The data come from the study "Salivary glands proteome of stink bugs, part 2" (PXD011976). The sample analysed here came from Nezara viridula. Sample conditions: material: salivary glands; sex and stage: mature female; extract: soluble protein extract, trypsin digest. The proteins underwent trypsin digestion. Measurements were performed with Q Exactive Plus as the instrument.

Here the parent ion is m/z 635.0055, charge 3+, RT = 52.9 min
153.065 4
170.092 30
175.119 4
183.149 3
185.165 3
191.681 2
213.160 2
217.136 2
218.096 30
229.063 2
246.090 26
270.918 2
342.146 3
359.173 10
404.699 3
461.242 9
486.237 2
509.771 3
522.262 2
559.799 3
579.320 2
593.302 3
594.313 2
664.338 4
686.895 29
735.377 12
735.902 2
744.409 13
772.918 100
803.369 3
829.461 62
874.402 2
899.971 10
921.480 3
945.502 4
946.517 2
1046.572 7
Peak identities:
175.119  y1
218.096  a2
229.063  b2-17
246.090  b2
342.146  b3-17
359.173  b3
579.320  y5
686.895  y12^2+
744.409  y13^2+
772.918  y14^2+
829.461  y15^2+
1046.572  y9
Rank 1: NMIGN(+0.98)GLRPAIWSAFVR - highly likely
PTMs: deamidation on N5
Formula: C86H135N25O22S
Share of listed intensity explained: 71%
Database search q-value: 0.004
Organism: Nezara viridula
Order taken from the database: N1-M2, G6-R8, P9-W12, S13-V16